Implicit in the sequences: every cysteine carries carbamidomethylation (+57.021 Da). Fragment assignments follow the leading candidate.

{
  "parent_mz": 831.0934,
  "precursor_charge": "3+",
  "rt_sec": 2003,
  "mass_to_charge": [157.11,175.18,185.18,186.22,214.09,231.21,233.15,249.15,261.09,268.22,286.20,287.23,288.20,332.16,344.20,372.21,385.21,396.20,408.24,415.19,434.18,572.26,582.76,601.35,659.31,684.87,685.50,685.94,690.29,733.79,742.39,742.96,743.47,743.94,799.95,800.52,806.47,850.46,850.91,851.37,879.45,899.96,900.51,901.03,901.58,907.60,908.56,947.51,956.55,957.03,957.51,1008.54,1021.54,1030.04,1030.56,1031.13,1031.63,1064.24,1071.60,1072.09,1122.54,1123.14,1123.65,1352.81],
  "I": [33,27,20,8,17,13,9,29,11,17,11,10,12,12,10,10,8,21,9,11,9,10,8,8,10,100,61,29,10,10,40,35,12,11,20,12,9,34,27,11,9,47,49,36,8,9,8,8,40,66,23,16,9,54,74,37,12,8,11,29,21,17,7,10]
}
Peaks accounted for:
  175.18 y1
  288.20 y2
  572.26 y5
  659.31 y6
  806.47 y7
  907.60 y8
  684.87 y12++
  799.95 y14++
  850.46 y15++
  899.96 y16++
  956.55 y17++
  1030.04 y18++
  185.18 b2
  286.20 b3
  385.21 y3-NH3
  947.51 y17-H2O++
  268.22 b3-H2O
  415.19 b4-H2O
  157.11 a2 or y1-H2O
  742.39 y13++ or b13++
  1008.54 y9 or b9
Likeliest peptide: ALTM(+15.99)FLVTDDGFRTTFSGLNIR (secure, 99%)
Mods: oxidation on M4; Molecular formula: C111H175N29O34S; Monoisotopic mass: 2490.2577 Da; Error: +0.3 ppm; Intensity explained: 39%; Bond coverage: 14 of 21; Source protein: FAS1 domain-containing protein (CHLRE_09g394200v5, A0A2K3DDA0); Protein's organism: Chlamydomonas reinhardtii; Order not shown by the fragments: A1-L2, G11-T14, G18-N20

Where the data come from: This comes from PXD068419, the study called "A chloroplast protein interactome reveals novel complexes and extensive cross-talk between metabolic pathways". Species sampled: Chlamydomonas reinhardtii. The sample: material: cells; genotype: expressing Venus-3xFLAG-tagged chloroplast protein; treatment: anti-FLAG affinity purification; medium: TP medium, air bubbling, 150 umol photons m-2 s-1 light; extract: FLAG pull-down eluate, in-gel tryptic digest. Digestion protease: trypsin. The experiment used Orbitrap Fusion Lumos as its mass spectrometer. Fragment m/z values are accurate only to about 0.5.